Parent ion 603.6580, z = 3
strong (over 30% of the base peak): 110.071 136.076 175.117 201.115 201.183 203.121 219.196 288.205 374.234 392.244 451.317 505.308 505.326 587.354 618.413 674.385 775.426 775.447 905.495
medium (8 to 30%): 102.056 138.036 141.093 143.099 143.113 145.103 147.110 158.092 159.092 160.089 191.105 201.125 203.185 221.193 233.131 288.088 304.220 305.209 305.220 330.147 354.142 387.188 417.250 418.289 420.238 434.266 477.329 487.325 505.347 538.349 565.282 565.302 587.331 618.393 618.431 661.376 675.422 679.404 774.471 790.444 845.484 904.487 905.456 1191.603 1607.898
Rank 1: [iTRAQ8plex]-SLLGDDETSGLEIR 99%
Explained intensity: 37%
Bond coverage: 11 of 13
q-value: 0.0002
Source protein: Glycosyl hydrolase family 13 catalytic domain-containing protein (Ahy_B06g080068, A0A444YH16)
Location: 193-206
Taxon: Arachis hypogaea
Identified fragments:
mz,ion
175.117,y1
288.205,y2
417.250,y3
587.354,y5
674.385,y6
775.426,y7
904.487,y8
392.244,b1
505.326,b2
618.413,b3
675.422,b4
905.495,b6
158.092,y1-17
487.325,b2-18
477.329,a2
387.188,int SGLE
102.056,imm(E)

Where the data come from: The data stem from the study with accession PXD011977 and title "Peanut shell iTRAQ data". Taxonomy: Arachis hypogaea. Recorded for this sample: run type: fraction series; material: shell; extract: high-pH reversed-phase peptide fraction; itraq channels: mixed treatment conditions. The peptides result from digestion with trypsin. What were the spectra measured on? TripleTOF 5600.